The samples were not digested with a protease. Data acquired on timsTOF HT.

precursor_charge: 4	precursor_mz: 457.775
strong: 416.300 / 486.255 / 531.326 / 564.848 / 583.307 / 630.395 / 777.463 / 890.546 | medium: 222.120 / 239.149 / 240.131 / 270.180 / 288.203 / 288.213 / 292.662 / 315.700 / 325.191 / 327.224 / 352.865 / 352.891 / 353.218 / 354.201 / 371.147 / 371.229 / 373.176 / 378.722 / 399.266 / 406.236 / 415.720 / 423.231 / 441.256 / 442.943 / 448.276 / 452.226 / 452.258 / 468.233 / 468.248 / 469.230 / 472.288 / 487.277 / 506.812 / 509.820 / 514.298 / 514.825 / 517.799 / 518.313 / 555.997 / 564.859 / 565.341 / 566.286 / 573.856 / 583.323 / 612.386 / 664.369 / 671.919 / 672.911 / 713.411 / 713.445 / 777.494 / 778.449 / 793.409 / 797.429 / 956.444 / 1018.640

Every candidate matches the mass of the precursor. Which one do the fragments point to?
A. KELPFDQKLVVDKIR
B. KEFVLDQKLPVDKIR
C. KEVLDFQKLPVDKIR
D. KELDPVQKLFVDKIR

Candidate D, KELDPVQKLFVDKIR.

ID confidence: 99%
Interpreted peaks:
288.203  y2
416.300  y3
531.326  y4
630.395  y5
315.700  y5^2
777.463  y6
890.546  y7
1018.640  y8
509.820  y8^2
573.856  y9^2
671.919  y11^2
448.276  y11^3
371.229  b3
486.255  b4
583.307  b5
514.298  b13^3
399.266  y3-NH3
612.386  y5-H2O
564.848  y9-H2O^2
565.341  y9-NH3^2
240.131  b2-H2O
353.218  b3-H2O
354.201  b3-NH3
468.248  b4-H2O
469.230  b4-NH3
566.286  b5-NH3
664.369  b6-H2O
793.409  b7-NH3
517.799  b9-NH3^2